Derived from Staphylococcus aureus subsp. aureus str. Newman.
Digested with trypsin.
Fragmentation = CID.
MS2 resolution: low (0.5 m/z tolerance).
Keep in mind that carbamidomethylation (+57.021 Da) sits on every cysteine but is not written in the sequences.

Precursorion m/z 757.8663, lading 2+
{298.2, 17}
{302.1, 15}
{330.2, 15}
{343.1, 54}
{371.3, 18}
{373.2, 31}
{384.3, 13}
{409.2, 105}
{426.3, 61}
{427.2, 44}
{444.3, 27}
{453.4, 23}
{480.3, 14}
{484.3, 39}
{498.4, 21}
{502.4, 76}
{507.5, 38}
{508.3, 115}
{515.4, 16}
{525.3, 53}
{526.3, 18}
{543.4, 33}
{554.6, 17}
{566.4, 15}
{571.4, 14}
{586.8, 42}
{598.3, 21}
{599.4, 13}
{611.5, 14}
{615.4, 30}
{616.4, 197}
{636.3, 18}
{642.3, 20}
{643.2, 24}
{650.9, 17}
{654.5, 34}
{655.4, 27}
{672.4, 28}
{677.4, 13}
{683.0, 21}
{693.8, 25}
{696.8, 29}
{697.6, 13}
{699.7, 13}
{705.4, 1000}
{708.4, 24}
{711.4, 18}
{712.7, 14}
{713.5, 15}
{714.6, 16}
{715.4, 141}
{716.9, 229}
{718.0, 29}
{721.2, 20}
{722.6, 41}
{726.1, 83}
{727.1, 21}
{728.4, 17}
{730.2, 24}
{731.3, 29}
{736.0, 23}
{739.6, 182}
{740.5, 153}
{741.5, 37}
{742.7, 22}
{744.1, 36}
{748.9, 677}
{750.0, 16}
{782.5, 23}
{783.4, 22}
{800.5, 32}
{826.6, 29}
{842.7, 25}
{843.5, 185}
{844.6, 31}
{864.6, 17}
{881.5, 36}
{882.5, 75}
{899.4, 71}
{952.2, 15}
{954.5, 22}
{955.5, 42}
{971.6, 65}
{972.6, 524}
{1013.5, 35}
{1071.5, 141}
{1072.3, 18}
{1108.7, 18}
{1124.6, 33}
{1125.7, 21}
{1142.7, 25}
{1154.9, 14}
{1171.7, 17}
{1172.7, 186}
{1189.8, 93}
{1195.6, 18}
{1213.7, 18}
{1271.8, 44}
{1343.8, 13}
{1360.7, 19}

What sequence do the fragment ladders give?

The precursor ion (m/z 757.8663, charge 2+) has a neutral mass of 1513.718 Da.

y ions in order from the C-terminus, measured from water plus a proton (19.018):
y? 373.2: +354.2 = an open gap
y? 502.4: +129.2 = E
y? 616.4: +114.0 = N
y? 715.4: +99.0 = V
y? 843.5: +128.1 = K/Q
y? 972.6: +129.1 = E
y? 1071.5: +98.9 = V
y? 1172.7: +101.2 = T
y? 1271.8: +99.1 = V
Spacing between the final y ion and MH+: 242.9 = maybe D + K/Q, or E + N, or G + W, or R + S; order not shown

From a start of one proton (1.007), the b ions read from the N-terminal end:
b? 343.1: +342.1 = maybe R + W; order not shown
b? 444.3: +101.2 = T
b? 543.4: +99.1 = V
b? 672.4: +129.0 = E
b? 800.5: +128.1 = K/Q
b? 899.4: +98.9 = V
b? 1013.5: +114.1 = N
b? 1142.7: +129.2 = E
b? 1213.7: +71.0 = A
From the end of the b ladder to the whole peptide (MH+, less water): 283.0 = maybe P + W; order not shown

Reading, N- to C-terminus: (242.9 Da)VTVE(K/Q)VNEA(283.0 Da) (unresolved stretches are given as masses).

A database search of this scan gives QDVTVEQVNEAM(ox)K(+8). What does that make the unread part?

QD weighs 243.086, for the gap of 242.9.
M(ox)K(+8) weighs 283.145, for the gap of 283.0.
The whole peptide comes to 1513.717 Da, against 1513.718 measured.

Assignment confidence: 99%
Peaks accounted for:
m/z 343.1: b3
m/z 373.2: y3
m/z 426.3: b4-H2O
m/z 444.3: b4
m/z 484.3: y4-H2O
m/z 502.4: y4
m/z 525.3: b5-H2O
m/z 543.4: b5
m/z 598.3: y5-H2O
m/z 616.4: y5
m/z 654.5: b6-H2O
m/z 672.4: b6
m/z 715.4: y6
m/z 748.9: parent-H2O++
m/z 782.5: b7-H2O
m/z 800.5: b7
m/z 843.5: y7
m/z 844.6: y7 M+1
m/z 881.5: b8-H2O
m/z 882.5: b8-NH3
m/z 899.4: b8
m/z 954.5: y8-H2O
m/z 955.5: y8-NH3
m/z 972.6: y8
m/z 1013.5: b9
m/z 1071.5: y9
m/z 1124.6: b10-H2O
m/z 1142.7: b10
m/z 1172.7: y10
m/z 1213.7: b11
m/z 1271.8: y11